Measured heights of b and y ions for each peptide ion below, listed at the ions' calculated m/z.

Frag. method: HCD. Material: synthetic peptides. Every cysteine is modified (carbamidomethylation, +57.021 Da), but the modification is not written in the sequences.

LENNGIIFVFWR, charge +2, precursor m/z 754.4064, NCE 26
175.119 40 <y1>
361.198 45 <y2>
508.267 170 <y3>
528.241 35 <b5>
607.335 33 <y4>
641.325 39 <b6>
754.404 999 <y5>
754.409 999 <b7>
867.488 451 <y6>
980.572 45 <y7>
1037.593 123 <y8>
1151.636 61 <y9>

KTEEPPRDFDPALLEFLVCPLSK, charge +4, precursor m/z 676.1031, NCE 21
147.113 60 <y1>
222.644 6 <y4++>
234.145 91 <y2>
302.660 7 <y5++>
352.194 118 <y6++>
408.736 118 <y7++>
438.210 5 <b11+++>
444.282 291 <y4>
461.889 23 <b12+++>
482.270 210 <y8++>
488.235 9 <b4>
499.584 129 <b13+++>
537.279 273 <b14+++>
546.792 63 <y9++>
580.293 419 <b15+++>
603.334 58 <y10++>
604.312 598 <y5>
608.286 44 <b10++>
629.316 297 <b16+++>
656.812 15 <b11++>
659.876 10 <y11++>
667.011 262 <b17+++>
692.331 427 <b12++>
700.033 142 <b18+++>
703.381 999 <y6>
706.375 17 <y18+++>
748.873 996 <b13++>
753.377 22 <b19+++>
805.415 455 <b14++>
816.465 363 <y7>
823.423 9 <b21+++>
852.433 24 <b22+++>
869.936 938 <b15++>
943.470 553 <b16++>
963.533 317 <y8>
1000.012 190 <b17++>
1049.546 46 <b18++>
1092.576 128 <y9>
1129.562 25 <b19++>
1205.660 23 <y10>
1215.564 15 <b10>

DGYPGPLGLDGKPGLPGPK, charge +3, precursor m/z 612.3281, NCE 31
147.113 20 <y1>
173.056 32 <b2>
244.166 37 <y2>
301.187 21 <y3>
333.203 100 <y7++>
336.119 66 <b3>
397.250 4 <y8++>
398.240 225 <y4>
425.761 41 <y9++>
433.172 5 <b4>
483.274 14 <y10++>
490.193 5 <b5>
511.324 9 <y5>
539.816 6 <y11++>
568.327 104 <y12++>
624.869 39 <y13++>
665.398 387 <y7>
673.396 252 <y14++>
701.906 297 <y15++>
750.433 999 <y16++>
793.493 12 <y8>
831.964 8 <y17++>
850.515 142 <y9>
870.436 5 <b9>
965.541 94 <y10>
1078.625 34 <y11>
1135.647 90 <y12>
1248.731 12 <y13>
1345.784 6 <y14>
1402.805 5 <y15>

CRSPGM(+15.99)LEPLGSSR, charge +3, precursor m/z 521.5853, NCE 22
175.119 11 <y1>
308.674 380 <y6++>
317.139 10 <b2>
349.183 13 <y3>
353.144 271 <b6++>
404.171 15 <b3>
406.204 92 <y4>
409.686 266 <b7++>
474.207 555 <b8++>
519.289 29 <y5>
522.734 17 <b9++>
558.245 41 <b5>
579.276 12 <b10++>
616.341 999 <y6>
705.281 196 <b6>
745.384 51 <y7>
818.365 87 <b7>
858.468 63 <y8>
947.407 164 <b8>

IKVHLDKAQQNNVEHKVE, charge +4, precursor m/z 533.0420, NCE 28
148.060 183 <y1>
242.186 195 <b2>
247.129 60 <y2>
256.645 70 <y4++>
321.166 29 <y5++>
341.255 85 <b3>
353.716 25 <b6++>
370.701 50 <y6++>
375.224 90 <y3>
408.870 7 <y10+++>
417.763 32 <b7++>
425.910 17 <b11+++>
427.722 33 <y7++>
432.549 20 <y11+++>
453.282 24 <b8++>
463.925 240 <b12+++>
475.248 45 <y12+++>
478.314 62 <b4>
484.743 25 <y8++>
496.948 24 <b13+++>
512.283 274 <y4>
513.590 28 <y13+++>
517.311 22 <b9++>
539.962 12 <b14+++>
548.773 28 <y9++>
551.285 103 <y14+++>
585.648 24 <b15+++>
596.971 549 <y15+++>
612.802 40 <y10++>
628.346 112 <b16+++>
629.994 999 <y16+++>
638.362 69 <b11++>
641.325 304 <y5>
648.321 67 <y11++>
661.369 151 <b17+++>
672.692 355 <y17+++>
695.383 407 <b12++>
706.425 25 <b6>
712.368 28 <y12++>
740.394 57 <y6>
744.918 84 <b13++>
769.882 53 <y13++>
809.439 32 <b14++>
826.424 95 <y14++>
854.437 23 <y7>
894.953 13 <y15++>

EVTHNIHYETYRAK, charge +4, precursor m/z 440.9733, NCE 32
147.113 311 <y1>
218.150 64 <y2>
229.118 94 <b2>
269.161 32 <y4++>
319.685 97 <y5++>
347.680 18 <b6++>
356.514 236 <y8+++>
374.251 146 <y3>
384.206 428 <y6++>
394.208 70 <y9+++>
416.209 18 <b7++>
432.223 302 <y10+++>
465.738 487 <y7++>
477.909 999 <y11+++>
511.592 660 <y12+++>
515.248 40 <b12+++>
534.267 652 <y8++>
537.314 313 <y4>
538.927 246 <b13+++>
544.615 29 <y13+++>
581.268 53 <b5>
590.809 85 <y9++>
638.362 892 <y5>
647.831 347 <y10++>
694.352 41 <b6>
716.360 92 <y11++>
766.884 38 <y12++>
767.405 727 <y6>
930.468 468 <y7>
1067.527 69 <y8>

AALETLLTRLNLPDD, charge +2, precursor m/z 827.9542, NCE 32
134.045 4 <y1>
143.081 32 <b2>
249.072 68 <y2>
256.166 112 <b3>
346.124 999 <y3>
385.208 44 <b4>
459.209 115 <y4>
485.290 28 <b9++>
486.256 51 <b5>
573.251 4 <y5>
598.854 8 <b11++>
599.340 44 <b6>
655.396 12 <b12++>
686.336 6 <y6>
700.375 4 <y12++>
712.424 16 <b7>
813.472 8 <b8>
842.437 79 <y7>
943.484 183 <y8>
969.573 75 <b9>
1056.568 217 <y9>
1082.657 48 <b10>
1169.652 128 <y10>
1196.700 172 <b11>
1270.700 141 <y11>
1309.784 326 <b12>
1399.743 57 <y12>
1512.827 4 <y13>

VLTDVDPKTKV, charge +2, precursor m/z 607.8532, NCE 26
213.160 499 <b2>
246.181 55 <y2>
314.207 137 <b3>
429.234 112 <b4>
501.777 507 <y9++>
528.303 41 <b5>
549.314 167 <b10++>
558.319 365 <y10++>
572.377 456 <y5>
643.330 156 <b6>
687.404 229 <y6>
786.472 104 <y7>
901.499 248 <y8>
1002.547 999 <y9>
1097.620 54 <b10>
1115.631 71 <y10>

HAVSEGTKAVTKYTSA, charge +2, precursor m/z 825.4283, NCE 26
209.103 727 <b2>
308.172 326 <b3>
441.198 123 <y4>
524.246 174 <b5>
569.293 78 <y5>
605.333 381 <b12++>
670.341 244 <y6>
686.865 997 <b13++>
721.380 90 <y14++>
737.388 999 <b14++>
756.899 284 <y15++>
769.409 121 <y7>
780.904 860 <b15++>
810.410 175 <b8>
840.446 122 <y8>
881.448 109 <b9>
980.516 255 <b10>
1081.564 145 <b11>
1126.610 158 <y11>
1209.659 177 <b12>
1342.685 198 <y13>
1441.753 231 <y14>